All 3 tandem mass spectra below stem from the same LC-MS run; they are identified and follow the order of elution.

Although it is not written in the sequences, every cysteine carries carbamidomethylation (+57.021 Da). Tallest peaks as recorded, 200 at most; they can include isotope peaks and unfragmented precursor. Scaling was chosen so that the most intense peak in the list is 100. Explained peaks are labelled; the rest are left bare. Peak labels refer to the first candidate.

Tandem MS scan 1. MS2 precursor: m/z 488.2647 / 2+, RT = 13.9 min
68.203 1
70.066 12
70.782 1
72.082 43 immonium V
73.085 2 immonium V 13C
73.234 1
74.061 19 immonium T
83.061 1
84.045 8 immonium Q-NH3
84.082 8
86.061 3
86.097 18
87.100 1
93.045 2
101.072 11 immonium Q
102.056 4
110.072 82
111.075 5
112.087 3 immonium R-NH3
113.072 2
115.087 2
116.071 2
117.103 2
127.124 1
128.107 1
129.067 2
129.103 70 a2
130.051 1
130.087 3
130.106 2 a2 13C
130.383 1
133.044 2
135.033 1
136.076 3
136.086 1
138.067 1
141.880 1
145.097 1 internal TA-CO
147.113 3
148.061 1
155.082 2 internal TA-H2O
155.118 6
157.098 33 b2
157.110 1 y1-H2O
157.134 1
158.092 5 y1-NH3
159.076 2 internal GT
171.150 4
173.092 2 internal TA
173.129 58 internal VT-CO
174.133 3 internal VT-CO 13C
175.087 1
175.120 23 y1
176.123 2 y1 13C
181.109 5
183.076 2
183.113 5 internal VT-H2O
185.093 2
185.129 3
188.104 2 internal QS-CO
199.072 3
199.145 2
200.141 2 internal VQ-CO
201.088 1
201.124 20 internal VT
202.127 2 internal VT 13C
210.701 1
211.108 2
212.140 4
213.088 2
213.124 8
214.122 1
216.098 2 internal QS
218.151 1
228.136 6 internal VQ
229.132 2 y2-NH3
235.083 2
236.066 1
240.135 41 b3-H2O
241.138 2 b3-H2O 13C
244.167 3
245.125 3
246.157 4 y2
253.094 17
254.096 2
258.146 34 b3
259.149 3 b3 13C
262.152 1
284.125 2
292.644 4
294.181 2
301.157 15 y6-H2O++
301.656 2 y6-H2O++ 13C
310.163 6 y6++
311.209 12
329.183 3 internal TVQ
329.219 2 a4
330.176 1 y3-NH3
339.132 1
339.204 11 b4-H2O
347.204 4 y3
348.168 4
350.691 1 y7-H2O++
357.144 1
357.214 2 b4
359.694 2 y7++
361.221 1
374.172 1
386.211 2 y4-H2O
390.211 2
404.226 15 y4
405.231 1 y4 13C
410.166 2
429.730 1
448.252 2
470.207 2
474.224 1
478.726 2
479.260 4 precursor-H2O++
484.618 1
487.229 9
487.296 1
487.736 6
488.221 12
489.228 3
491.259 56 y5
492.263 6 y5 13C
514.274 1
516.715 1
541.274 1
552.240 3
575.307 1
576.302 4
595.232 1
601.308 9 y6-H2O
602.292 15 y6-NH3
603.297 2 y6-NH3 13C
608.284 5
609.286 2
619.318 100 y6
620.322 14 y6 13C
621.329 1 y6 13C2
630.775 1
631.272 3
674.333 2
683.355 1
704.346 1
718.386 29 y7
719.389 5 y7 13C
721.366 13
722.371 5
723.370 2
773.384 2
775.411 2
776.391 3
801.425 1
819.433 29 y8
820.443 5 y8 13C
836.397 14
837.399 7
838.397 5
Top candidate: GVTVQSGTAR, 99%
Formula: C39H70N14O15; Calculated mass: 974.5145 Da; Taxon: Gibberella zeae

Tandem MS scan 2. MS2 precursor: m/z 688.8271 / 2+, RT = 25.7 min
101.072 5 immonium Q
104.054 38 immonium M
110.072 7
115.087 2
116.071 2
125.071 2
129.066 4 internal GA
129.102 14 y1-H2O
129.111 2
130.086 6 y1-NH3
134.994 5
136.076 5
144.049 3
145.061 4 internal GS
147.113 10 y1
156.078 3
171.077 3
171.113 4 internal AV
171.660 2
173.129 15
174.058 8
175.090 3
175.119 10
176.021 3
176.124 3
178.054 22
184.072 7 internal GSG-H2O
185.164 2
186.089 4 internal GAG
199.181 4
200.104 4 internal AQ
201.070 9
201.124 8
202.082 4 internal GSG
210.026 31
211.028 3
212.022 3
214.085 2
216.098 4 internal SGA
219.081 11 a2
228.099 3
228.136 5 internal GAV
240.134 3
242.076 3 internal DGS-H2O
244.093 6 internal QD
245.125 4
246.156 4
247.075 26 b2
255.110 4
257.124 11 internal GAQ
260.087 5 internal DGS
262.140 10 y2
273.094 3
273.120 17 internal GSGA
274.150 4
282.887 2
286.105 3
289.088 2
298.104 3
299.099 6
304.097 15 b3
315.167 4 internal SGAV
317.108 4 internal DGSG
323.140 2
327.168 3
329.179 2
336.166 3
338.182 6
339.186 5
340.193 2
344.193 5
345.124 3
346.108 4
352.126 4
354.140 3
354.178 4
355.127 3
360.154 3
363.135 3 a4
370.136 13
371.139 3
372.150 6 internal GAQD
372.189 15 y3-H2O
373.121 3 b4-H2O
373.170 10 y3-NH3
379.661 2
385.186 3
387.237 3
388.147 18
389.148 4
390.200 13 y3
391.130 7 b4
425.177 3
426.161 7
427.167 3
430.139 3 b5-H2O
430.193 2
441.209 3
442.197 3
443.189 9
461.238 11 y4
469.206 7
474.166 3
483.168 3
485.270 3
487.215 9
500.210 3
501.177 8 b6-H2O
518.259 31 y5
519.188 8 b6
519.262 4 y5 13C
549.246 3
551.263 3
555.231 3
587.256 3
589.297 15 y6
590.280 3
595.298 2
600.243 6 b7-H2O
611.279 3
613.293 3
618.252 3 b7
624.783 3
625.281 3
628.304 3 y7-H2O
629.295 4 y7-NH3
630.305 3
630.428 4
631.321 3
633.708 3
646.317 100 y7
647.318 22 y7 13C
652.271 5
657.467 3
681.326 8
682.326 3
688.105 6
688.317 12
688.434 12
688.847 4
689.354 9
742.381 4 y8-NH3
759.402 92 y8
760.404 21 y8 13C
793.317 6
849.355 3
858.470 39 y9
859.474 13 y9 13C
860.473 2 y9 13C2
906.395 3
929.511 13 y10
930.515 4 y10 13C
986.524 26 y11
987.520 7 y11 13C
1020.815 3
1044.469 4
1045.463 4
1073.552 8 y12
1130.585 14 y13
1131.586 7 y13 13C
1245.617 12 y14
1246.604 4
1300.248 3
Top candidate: MDGSGAVLGAGAQDK, 99%
Formula: C55H93N17O22S; Calculated mass: 1375.6402 Da

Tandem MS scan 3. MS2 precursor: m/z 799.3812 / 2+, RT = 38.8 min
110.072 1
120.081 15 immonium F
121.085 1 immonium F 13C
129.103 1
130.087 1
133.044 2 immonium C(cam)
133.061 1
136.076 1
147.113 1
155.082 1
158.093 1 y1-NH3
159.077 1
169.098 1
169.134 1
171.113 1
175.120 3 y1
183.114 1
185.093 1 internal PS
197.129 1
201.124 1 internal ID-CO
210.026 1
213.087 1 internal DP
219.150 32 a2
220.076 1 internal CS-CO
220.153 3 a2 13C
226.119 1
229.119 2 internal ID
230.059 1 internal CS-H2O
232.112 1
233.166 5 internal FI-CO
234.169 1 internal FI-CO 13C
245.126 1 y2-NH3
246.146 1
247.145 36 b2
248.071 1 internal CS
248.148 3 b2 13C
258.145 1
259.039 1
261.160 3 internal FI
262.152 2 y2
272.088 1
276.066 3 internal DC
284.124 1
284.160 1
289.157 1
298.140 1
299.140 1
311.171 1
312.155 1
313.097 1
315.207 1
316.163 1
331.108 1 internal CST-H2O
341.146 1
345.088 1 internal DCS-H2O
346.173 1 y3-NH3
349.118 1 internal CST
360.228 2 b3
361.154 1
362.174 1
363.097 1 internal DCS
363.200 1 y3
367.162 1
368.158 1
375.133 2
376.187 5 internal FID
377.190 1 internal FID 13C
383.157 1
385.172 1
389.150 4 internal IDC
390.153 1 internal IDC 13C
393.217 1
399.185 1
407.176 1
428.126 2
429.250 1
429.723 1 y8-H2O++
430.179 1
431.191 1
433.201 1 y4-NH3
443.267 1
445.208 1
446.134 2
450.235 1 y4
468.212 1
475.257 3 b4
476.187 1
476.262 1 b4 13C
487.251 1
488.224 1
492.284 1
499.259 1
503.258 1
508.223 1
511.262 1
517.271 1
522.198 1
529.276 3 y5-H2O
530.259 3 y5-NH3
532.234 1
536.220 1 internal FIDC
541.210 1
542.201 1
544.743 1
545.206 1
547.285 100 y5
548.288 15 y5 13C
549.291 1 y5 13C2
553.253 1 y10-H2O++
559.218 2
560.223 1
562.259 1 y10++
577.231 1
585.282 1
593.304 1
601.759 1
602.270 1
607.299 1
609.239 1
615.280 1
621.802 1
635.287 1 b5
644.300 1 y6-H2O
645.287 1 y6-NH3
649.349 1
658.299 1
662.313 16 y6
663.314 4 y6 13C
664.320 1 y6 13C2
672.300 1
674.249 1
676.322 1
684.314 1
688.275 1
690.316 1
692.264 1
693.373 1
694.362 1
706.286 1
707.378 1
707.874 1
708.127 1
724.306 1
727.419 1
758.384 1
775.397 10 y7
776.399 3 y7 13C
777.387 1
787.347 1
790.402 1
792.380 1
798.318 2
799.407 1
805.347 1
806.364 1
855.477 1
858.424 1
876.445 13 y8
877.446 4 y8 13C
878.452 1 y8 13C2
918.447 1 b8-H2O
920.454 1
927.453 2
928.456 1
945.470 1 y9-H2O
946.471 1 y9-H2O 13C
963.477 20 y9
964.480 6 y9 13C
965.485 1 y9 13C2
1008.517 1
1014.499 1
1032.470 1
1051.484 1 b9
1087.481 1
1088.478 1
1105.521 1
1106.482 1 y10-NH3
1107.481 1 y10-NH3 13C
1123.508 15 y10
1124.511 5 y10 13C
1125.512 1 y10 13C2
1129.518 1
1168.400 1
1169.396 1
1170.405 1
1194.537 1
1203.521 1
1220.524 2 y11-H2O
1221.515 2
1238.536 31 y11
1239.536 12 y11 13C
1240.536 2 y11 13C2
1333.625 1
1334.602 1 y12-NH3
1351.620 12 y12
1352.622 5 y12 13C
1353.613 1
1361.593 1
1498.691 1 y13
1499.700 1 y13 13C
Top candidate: VFIDCSTIDPSTSR, 99%
Formula: C67H108N18O25S; Calculated mass: 1596.7454 Da; Taxon: Gibberella zeae

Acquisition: The biological source of the sample is Fusarium graminearum. Recorded for this sample: extract: stress granule-enriched fraction. Peptides were generated by digestion with trypsin. The peptides were measured on Q Exactive.